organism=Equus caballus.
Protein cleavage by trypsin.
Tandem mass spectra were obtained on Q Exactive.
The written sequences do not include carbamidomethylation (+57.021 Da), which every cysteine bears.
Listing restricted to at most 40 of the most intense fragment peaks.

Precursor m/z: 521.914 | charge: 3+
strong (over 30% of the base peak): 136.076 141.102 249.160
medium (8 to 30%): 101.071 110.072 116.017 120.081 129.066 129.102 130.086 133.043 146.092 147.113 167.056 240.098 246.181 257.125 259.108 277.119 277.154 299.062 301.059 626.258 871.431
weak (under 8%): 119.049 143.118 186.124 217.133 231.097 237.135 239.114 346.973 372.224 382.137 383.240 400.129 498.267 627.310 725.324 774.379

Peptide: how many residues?
12 residues in total.

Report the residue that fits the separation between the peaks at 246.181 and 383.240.
A residue mass of 137.059, that of histidine (H), matches the observed gap of 137.059.

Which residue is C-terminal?
Lysine (K)

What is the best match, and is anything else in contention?
YLQQCPFEDHVK
Conf.: 99%

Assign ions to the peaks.
| m/z | ion |
|---|---|
| 101.07 | imm Q |
| 110.07 | imm H |
| 120.08 | imm F |
| 129.10 | y1-H2O |
| 130.09 | y1-NH3 |
| 133.04 | imm C(cam) |
| 136.08 | imm Y |
| 147.11 | y1 |
| 237.14 | int. HV |
| 246.18 | y2 |
| 249.16 | a2 |
| 257.13 | int. QQ |
| 259.11 | int. FE-H2O |
| 277.12 | int. FE |
| 277.15 | b2 |
| 382.14 | int. EDH |
| 383.24 | y3 |
| 498.27 | y4 |
| 626.26 | int. PFEDH |
| 627.31 | y5 |
| 725.32 | int. PFEDHV |
| 774.38 | y6 |
| 871.43 | y7 |

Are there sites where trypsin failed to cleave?
None were missed.